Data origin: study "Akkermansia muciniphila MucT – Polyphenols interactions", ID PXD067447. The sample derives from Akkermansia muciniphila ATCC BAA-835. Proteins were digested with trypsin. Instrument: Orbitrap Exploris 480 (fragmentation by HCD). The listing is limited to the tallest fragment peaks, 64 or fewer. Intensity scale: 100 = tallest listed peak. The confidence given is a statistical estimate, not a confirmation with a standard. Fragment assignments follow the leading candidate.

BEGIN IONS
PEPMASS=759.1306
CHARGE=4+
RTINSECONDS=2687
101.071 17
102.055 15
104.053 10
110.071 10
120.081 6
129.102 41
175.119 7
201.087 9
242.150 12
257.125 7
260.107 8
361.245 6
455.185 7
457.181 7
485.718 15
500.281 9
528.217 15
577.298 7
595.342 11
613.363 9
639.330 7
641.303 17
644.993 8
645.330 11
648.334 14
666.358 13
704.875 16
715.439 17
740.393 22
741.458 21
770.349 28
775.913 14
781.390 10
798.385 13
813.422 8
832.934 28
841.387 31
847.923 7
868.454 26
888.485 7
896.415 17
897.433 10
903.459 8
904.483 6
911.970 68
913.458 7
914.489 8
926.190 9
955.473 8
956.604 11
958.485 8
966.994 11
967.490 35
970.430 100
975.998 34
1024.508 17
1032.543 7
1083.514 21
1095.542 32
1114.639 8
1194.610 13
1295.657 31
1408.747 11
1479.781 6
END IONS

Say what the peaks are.
ion	m/z
y1	175.119
y5	666.358
y6	781.390
y7	896.415
y8	1024.508
y9	1095.542
y10	1194.610
y11	1295.657
y11++	648.334
y12	1408.747
y12++	704.875
y13	1479.781
y13++	740.393
y14++	775.913
y15++	832.934
y16++	868.454
y17++	911.970
y18++	975.998
y19++	1032.543
b4	457.181
b6	641.303
b7	770.349
b8	841.387
b9	970.430
b9++	485.718
b10	1083.514
y11-H2O++	639.330
y17-NH3++	903.459
y18-H2O++	966.994
y18-NH3++	967.490
internal-EA	201.087
internal-IQ	242.150
internal-ANA	257.125
immonium Q	101.071
immonium E	102.055
immonium M	104.053
immonium H	110.071

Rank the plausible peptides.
{"STMHALEAEIQSANAAITVAKDDLNYTR": "99%"}

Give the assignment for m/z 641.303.
Identity of m/z 641.303: b6 - the first 6 residues (STMHAL), charge 1+.

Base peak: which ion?
The ion observed at m/z 970.430 is b9. It represents the first 9 residues (STMHALEAE), charge 1+.